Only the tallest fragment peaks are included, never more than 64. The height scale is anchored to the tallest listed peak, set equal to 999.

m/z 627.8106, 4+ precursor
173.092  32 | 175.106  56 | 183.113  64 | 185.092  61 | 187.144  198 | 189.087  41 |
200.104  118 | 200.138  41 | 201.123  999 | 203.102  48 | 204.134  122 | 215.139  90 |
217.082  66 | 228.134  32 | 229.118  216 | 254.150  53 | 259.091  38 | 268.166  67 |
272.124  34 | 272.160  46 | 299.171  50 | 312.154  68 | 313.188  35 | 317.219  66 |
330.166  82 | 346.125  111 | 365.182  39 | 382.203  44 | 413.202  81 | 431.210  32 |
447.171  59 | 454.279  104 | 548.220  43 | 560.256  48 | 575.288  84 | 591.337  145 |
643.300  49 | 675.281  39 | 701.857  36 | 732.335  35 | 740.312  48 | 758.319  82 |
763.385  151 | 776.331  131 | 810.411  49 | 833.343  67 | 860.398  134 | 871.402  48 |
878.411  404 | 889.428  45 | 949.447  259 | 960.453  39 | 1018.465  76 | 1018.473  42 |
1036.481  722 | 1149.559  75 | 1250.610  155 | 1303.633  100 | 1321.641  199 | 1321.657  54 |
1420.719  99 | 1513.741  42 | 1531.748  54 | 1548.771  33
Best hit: DITTSEEIAQVATISAN(+0.98)GDHHIGK, probability 99%
Mods: deamidation on N17 | Molecular formula: C105H170N30O41 | Error: -0.3 ppm | Share of listed intensity explained: 86% | Bond coverage: 18 of 23
Matched peaks:
* 204.13 = y2
* 317.22 = y3
* 454.28 = y4
* 591.34 = y5
* 763.39 = y7
* 878.41 = y8
* 949.45 = y9
* 1036.48 = y10
* 1149.56 = y11
* 575.29 = y11^2
* 1250.61 = y12
* 1321.66 = y13
* 1420.72 = y14
* 1548.77 = y15
* 810.41 = y16^2
* 229.12 = b2
* 330.17 = b3
* 431.21 = b4
* 776.33 = b7
* 960.45 = b9
* 860.40 = y8-18
* 1018.47 = y10-18
* 1303.63 = y13-18
* 701.86 = y14-18^2
* 1531.75 = y15-17
* 312.15 = b3-18
* 413.20 = b4-18
* 758.32 = b7-18
* 871.40 = b8-18
* 201.12 = a2
* 173.09 = internal AT
* 175.11 = internal TT-28
* 185.09 = internal TT-18
* 187.14 = internal IT-28
* 189.09 = internal TS
* 200.10 = internal AQ
* 200.14 = internal QV-28
* 203.10 = internal TT
* 215.14 = internal IT
* 217.08 = internal SE
* 228.13 = internal QV
* 254.15 = internal VAT-18
* 259.09 = internal EE
* 272.16 = internal VAT
* 299.17 = internal AQV
* 313.19 = internal IAQ
* 346.13 = internal SEE
* 447.17 = internal TSEE

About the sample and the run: The sample is from Verticillium dahliae JR2. Recorded for this sample: strain: JR2; material: mycelium; medium: simulated xylem medium; time: 2 days; extract: GFP pull-down eluate. The proteins underwent trypsin digestion. The peptides were measured on Q Exactive HF. Charge deconvolution was applied to those fragments whose charge was readable.